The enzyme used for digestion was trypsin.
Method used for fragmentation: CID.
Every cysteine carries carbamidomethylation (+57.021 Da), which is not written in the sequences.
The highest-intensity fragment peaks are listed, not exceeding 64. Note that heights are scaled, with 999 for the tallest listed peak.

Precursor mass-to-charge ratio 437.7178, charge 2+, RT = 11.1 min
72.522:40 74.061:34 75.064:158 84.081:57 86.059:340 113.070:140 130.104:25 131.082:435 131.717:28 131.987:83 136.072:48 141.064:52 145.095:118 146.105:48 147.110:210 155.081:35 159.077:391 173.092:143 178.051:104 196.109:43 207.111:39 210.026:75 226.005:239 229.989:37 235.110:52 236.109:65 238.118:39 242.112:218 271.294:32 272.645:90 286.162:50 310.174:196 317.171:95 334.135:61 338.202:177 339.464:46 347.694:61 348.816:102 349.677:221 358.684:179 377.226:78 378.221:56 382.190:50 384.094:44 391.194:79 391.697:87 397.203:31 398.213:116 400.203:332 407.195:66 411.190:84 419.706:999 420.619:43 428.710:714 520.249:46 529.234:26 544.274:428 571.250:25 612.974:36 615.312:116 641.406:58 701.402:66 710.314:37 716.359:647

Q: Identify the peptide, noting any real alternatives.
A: GTTAFSYK [98%]

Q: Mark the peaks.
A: 74.06: immonium T, 84.08: immonium K-NH3, 131.08: a2+, 141.06: b2-H2O+, 145.10: int(TA-CO), 155.08: int(TA-H2O), 159.08: b2+, 173.09: int(TA), 242.11: b3-H2O+, 272.65: y4++, 310.17: y2+, 349.68: y6-H2O++, 358.68: y6++, 397.20: y3+, 400.20: y7-H2O++, 428.71: parent-H2O++, 544.27: y4+, 615.31: y5+, 710.31: b7-H2O+, 716.36: y6+

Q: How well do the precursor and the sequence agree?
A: The theoretical value, m/z 437.7189, yields a relative error of -2.5 ppm.

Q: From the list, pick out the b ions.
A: b2.